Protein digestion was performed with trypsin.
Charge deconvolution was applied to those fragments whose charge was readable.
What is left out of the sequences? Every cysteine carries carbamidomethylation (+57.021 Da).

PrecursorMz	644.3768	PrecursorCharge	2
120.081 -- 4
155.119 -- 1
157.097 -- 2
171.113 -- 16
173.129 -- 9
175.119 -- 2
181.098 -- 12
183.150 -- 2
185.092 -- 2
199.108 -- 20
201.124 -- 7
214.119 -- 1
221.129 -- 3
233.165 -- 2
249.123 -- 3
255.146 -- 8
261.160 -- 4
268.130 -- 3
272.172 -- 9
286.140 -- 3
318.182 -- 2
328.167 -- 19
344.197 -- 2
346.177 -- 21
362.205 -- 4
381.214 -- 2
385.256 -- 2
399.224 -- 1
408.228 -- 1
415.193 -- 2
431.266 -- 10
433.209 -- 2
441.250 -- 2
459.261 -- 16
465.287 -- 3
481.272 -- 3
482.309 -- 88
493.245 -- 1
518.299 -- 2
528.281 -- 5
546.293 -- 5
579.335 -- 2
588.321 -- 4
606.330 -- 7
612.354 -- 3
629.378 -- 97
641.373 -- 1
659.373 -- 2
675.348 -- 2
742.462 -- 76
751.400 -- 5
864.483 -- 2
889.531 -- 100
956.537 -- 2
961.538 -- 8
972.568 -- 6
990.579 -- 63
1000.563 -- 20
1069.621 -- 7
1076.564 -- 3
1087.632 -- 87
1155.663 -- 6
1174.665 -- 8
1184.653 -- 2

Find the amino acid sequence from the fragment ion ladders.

From precursor m/z 644.3768 and charge 2+, the neutral mass comes to 1286.739 Da.

y series, read from the C-terminus, beginning at water plus a proton (19.018):
y1 175.119: +156.101 = R
y2 272.172: +97.053 = P
y3 385.256: +113.084 = L/I
y4 482.309: +97.053 = P
y5 629.378: +147.069 = F
y6 742.462: +113.084 = L/I
y7 889.531: +147.069 = F
y8 990.579: +101.048 = T
y9 1087.632: +97.053 = P
y10 1174.665: +87.033 = S
Remaining mass between the last y ion and MH+: 113.08 = L/I

Reading the b ions from the N-terminus, with a proton (1.007) as the start:
b2 201.124: +200.117 = a gap consistent with L/I + S, or T + V
b4 399.224: +198.100 = a gap consistent with P + T
b5 546.293: +147.069 = F
b6 659.373: +113.080 = L/I

matched_peptide = LSPTFLFPLPR; calculated_mass = 1286.739 Da. Telling L from I takes more than these masses.

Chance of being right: 99%
Marked peaks: 120.081 [F immonium]; 157.097 [int SP-CO]; 171.113 [int PT-CO]; 173.129 [a2]; 175.119 [y1]; 181.098 [int PT-H2O]; 185.092 [int SP]; 199.108 [int PT]; 201.124 [b2]; 221.129 [int TF-CO]; 233.165 [int FL-CO]; 249.123 [int TF]; 255.146 [y2-NH3]; 261.160 [int FL]; 268.130 [int SPT-H2O]; 272.172 [y2]; 286.140 [int SPT]; 328.167 [int PTF-H2O]; 344.197 [int TFL-H2O]; 346.177 [int PTF]; 362.205 [int TFL]; 381.214 [b4-H2O]; 385.256 [y3]; 399.224 [b4]; 408.228 [int FLF]; 433.209 [int SPTF]; 459.261 [int PTFL]; 465.287 [y4-NH3]; 482.309 [y4]; 518.299 [a5]; 528.281 [b5-H2O]; 546.293 [b5]; 606.330 [int PTFLF]; 612.354 [y5-NH3]; 629.378 [y5]; 641.373 [b6-H2O]; 659.373 [b6]; 742.462 [y6]; 889.531 [y7]; 972.568 [y8-H2O]; 990.579 [y8]; 1069.621 [y9-H2O]; 1087.632 [y9]; 1174.665 [y10]